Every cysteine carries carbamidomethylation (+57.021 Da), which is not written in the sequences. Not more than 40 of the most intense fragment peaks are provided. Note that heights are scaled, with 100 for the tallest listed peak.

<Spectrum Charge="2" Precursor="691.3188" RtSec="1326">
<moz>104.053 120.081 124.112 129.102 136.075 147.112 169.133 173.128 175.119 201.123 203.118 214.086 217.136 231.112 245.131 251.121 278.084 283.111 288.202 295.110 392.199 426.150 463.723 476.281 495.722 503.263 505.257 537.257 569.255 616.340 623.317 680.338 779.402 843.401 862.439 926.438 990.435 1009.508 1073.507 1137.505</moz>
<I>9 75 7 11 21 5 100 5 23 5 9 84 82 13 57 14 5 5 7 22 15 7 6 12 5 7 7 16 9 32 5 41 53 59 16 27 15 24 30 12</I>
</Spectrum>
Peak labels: [(175.119, "y1 +R"), (288.202, "y2 +L"), (476.281, "y4 +ST"), (623.317, "y5 +M[Oxidation]"), (680.338, "y6 +G"), (843.401, "y7 +Y"), (990.435, "y8 +M[Oxidation]"), (495.722, "y8^2"), (1137.505, "y9 +F"), (569.255, "y9^2"), (245.131, "b2 +LM"), (392.199, "b3 +F"), (616.340, "y6-CH4SO"), (779.402, "y7-CH4SO"), (926.438, "y8-CH4SO"), (463.723, "y8-CH4SO^2"), (1073.507, "y9-CH4SO"), (537.257, "y9-CH4SO^2"), (217.136, "a2"), (295.110, "int FM[Oxidation]"), (426.150, "int MFM[Oxidation]"), (104.053, "imm M"), (120.081, "imm F"), (136.075, "imm Y")]
What it could be:
1. LMFM[Oxidation]YGM[Oxidation]STLR, firm
Modified residues: oxidation on M4 and oxidation on M7; Calculated mass: 1380.6240 Da; Intensity explained: 67%; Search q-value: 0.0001; Source protein: DUF1911 domain-containing protein (Cthe_2826, A3DJ96); Position in protein: 57-67; Observed mass: 1380.623 Da; Order not fixed by the main ion series: L1-M2, S8-T9

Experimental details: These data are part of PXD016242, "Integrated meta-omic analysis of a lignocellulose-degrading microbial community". Conditions of this sample: organism: SEM1b microbial consortium (Ruminiclostridium thermocellum, Coprothermobacter proteolyticus, Methanothermobacter thermautotrophicus and others); material: cells from culture; medium: spruce cellulose medium; time: 18 h. Protease used: trypsin. Setup: Q Exactive, HCD.